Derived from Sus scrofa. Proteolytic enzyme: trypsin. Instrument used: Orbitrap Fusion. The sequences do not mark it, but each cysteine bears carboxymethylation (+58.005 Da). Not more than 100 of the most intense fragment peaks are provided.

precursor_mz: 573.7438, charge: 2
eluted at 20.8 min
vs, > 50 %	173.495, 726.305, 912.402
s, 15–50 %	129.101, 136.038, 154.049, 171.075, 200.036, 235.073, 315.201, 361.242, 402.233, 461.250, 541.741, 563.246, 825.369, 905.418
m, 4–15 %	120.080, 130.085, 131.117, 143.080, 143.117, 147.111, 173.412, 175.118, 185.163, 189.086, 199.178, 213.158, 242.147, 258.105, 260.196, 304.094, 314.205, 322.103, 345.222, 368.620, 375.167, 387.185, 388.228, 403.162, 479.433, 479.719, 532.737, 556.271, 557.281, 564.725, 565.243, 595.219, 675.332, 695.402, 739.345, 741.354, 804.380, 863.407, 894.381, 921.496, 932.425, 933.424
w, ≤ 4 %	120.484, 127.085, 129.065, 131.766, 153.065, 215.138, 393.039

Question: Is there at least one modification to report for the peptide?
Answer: Modified: yes (oxidation on M2).

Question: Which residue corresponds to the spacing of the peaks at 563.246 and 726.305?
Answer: The peaks are 163.059 apart, matching tyrosine (Y) with residue mass 163.063.

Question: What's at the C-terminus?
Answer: Lysine, symbol K.

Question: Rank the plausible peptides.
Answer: SM[+15.9949]SVYCSPAK
Match confidence: 99%

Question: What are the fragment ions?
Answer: 912.402 (y8), 726.305 (y6), 235.073 (b2), 315.201 (y3), 825.369 (y7), 129.101 (y1-H2O), 541.741 (prec-CH4SO^2), 171.075 (b2-CH4SO), 402.233 (y4), 563.246 (y5), 304.094 (b3-H2O), 403.162 (b4-H2O), 322.103 (b3), 147.111 (y1), 130.085 (y1-NH3), 258.105 (b3-CH4SO)

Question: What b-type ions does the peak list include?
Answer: b2 and b3.

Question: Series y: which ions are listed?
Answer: y1, y3, y4, y5, y6, y7 and y8.